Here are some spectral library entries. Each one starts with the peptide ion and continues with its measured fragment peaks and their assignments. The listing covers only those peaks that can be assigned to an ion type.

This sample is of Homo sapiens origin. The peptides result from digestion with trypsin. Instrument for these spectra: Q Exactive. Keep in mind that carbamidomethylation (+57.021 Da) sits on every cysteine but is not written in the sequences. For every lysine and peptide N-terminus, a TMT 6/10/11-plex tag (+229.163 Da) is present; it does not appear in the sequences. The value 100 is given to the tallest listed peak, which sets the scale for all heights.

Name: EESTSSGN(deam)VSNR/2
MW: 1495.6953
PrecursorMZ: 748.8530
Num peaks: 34
112.087 24 immonium R-17
157.060 6 SS-18 internal
158.092 30 y1-17
175.071 6 SS internal
175.119 73 y1
187.108 5 VS internal
202.082 9 SN internal
230.170 86 tag ion
260.087 14 SGN(deam) internal
272.135 23 y2-17
289.161 6 y2
331.216 31 a1
359.167 8 y3-17
359.212 43 b1
376.193 14 y3
457.250 9 y4-18
458.234 9 y4-17
460.260 15 a2
475.261 100 y4
488.254 43 b2
575.287 23 b3
590.292 5 y5
647.307 6 y6
648.342 7 a4
676.334 16 b4
745.357 6 b5-18
763.365 14 b5
821.374 9 y8
907.423 13 b7
1004.432 10 b8-18
1009.451 12 y10
1022.445 81 b8
1121.514 6 b9
1138.495 14 y11
Confidence in the match: secure

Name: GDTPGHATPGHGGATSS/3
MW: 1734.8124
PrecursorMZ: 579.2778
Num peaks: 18
110.071 100 immonium H
175.071 3 y2-18
193.082 4 y2
209.103 4 HA internal
230.170 7 tag ion
292.139 6 PGH internal
397.703 22 b6^2+
402.218 26 b2
433.222 8 b7^2+
474.741 4 b8-18^2+
477.221 4 PGHGGA internal
483.746 11 b8^2+
503.266 22 b3
560.782 7 b10^2+
629.346 13 a5
657.340 57 b5
770.338 6 y9
794.399 4 b6
Confidence in the match: secure